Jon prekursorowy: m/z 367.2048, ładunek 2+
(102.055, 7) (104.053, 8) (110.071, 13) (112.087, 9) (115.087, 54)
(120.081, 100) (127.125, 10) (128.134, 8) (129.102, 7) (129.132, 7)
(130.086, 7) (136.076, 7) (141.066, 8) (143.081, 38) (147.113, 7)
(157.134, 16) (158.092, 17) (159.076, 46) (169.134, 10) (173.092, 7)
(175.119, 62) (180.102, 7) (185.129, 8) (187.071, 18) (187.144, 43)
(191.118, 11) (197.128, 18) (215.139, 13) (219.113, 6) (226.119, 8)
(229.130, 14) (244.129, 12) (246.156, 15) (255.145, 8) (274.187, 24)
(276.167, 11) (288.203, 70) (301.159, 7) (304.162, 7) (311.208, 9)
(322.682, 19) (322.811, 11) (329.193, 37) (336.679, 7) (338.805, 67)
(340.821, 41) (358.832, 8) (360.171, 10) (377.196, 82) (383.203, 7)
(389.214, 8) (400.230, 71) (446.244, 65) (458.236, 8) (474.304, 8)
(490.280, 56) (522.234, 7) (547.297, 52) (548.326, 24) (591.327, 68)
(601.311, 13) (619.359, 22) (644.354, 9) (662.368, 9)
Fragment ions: {"y1": 175.12, "y2": 246.16, "y3": 377.20, "y4": 490.28, "y5": 591.33, "y6": 662.37, "b2": 143.08, "b3": 244.13, "y1-NH3": 158.09, "y2-NH3": 229.13, "y3-NH3": 360.17, "y6-H2O": 644.35, "y6-H2O 2+": 322.68, "b3-H2O": 226.12, "a2": 115.09, "Imm-M": 104.05, "Imm-R-NH3": 112.09}
Proposed sequence: AATLMAR 99%
Chemical formula: C30H56N10O9S | Calculated monoisotopic mass: 732.3952 Da | Cleavages seen: 6 of 6 | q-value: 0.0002 | Source protein: ESX-1 secretion system protein EccA1 (eccA1, P9WPH9) | Taxon: Mycobacterium tuberculosis | Neutral mass: 732.395 Da | Residues the ladder does not order: none

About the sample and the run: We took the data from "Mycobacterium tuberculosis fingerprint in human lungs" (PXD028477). Species in the dataset: Homo sapiens and Mycobacterium tuberculosis H37Rv. Conditions of this sample: material: exhaled breath condensate; extract: total protein, trypsin digest. Digest: trypsin. Instrument of acquisition: Q Exactive HF-X.